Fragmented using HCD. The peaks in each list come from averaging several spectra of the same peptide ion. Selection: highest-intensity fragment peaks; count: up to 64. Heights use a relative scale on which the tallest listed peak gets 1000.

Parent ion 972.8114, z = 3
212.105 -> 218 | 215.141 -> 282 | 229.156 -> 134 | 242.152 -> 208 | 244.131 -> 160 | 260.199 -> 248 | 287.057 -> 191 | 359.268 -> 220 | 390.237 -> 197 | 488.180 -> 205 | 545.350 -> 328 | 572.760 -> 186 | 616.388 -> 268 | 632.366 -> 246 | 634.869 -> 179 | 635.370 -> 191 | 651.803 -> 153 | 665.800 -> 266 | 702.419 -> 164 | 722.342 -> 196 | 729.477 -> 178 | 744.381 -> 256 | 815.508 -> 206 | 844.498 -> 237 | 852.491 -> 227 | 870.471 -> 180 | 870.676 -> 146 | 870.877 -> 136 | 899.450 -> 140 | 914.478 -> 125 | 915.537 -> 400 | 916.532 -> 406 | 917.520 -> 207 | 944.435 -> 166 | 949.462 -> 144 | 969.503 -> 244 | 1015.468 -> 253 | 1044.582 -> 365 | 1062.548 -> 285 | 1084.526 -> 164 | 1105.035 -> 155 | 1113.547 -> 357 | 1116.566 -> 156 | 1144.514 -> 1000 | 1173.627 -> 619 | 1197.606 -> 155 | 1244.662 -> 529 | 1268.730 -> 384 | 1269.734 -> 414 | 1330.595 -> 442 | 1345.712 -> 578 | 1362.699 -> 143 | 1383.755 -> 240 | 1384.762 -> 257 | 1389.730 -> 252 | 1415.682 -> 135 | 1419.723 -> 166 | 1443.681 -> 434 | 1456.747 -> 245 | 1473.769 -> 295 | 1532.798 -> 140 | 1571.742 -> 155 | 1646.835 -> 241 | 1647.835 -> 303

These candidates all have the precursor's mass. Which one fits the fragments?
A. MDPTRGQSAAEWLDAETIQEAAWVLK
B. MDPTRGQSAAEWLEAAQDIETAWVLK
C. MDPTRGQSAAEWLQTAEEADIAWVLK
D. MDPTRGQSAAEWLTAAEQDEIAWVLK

Result: C, MDPTRGQSAAEWLQTAEEADIAWVLK. Totals of matched b and y ions: 13 for A, 13 for B, 21 for C and 14 for D.

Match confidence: 99%
What each peak is: 260.199 y2, 359.268 y3, 545.350 y4, 616.388 y5, 729.477 y6, 844.498 y7, 915.537 y8, 1044.582 y9, 1173.627 y10, 1244.662 y11, 1345.712 y12, 1473.769 y13, 944.435 b9, 1015.468 b10, 1144.514 b11, 572.760 b11^2, 1330.595 b12, 665.800 b12^2, 1443.681 b13, 722.342 b13^2, 1571.742 b14, 1456.747 y13-17, 1415.682 a13, 242.152 internal LQ, 916.532 y8 iso1, 917.520 y8 iso2